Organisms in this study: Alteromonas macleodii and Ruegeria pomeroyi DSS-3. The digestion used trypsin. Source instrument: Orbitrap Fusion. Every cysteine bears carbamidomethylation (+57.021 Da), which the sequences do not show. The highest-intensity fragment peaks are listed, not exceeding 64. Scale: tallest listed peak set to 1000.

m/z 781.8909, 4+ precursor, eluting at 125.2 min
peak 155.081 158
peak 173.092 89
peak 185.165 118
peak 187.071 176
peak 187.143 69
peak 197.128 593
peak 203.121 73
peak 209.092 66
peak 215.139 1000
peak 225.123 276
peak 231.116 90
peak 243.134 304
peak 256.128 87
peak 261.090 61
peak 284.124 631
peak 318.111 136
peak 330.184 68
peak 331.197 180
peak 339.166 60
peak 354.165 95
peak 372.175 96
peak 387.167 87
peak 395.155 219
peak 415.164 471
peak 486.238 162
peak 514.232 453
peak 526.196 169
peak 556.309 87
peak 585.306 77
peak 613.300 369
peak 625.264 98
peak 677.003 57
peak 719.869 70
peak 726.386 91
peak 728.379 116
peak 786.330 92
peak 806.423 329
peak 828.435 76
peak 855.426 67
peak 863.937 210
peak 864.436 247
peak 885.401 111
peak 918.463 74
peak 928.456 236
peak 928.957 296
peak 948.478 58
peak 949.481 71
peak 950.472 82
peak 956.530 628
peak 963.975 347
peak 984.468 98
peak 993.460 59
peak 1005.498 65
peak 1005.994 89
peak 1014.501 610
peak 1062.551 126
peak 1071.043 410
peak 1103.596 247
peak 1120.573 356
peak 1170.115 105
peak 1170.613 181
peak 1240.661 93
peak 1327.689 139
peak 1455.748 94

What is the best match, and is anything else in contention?
1) EIEPGEMVVITAEDGVQSHFPFRPQPSK (99%)

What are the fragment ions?
int PG at 155.081 | int TA at 173.092 | int GE at 187.071 | int MV-28 at 203.121 | a2 at 215.139 | b2-18 at 225.123 | int MV at 231.116 | b2 at 243.134 | int EM at 261.090 | int EPG at 284.124 | int GEM at 318.111 | int MVV at 330.184 | y3 at 331.197 | b3-18 at 354.165 | b3 at 372.175 | int PGEM at 415.164 | int PGEMV at 514.232 | y5 at 556.309 | int PGEMVV at 613.300 | y12-17^2 at 719.869 | y12^2 at 728.379 | b7 at 786.330 | y14^2 at 806.423 | y15-17^2 at 855.426 | y15^2 at 863.937 | y15^2 isotope at 864.436 | b8 at 885.401 | y25^3 at 918.463 | y16^2 at 928.456 | y16^2 isotope at 928.957 | y8 at 956.530 | y17^2 at 963.975 | b9 at 984.468 | y18-18^2 at 1005.498 | y18-17^2 at 1005.994 | y18^2 at 1014.501 | y19^2 at 1071.043 | y9 at 1103.596 | y20^2 at 1120.573 | y21^2 at 1170.115 | y21^2 isotope at 1170.613 | y10 at 1240.661 | y11 at 1327.689 | y12 at 1455.748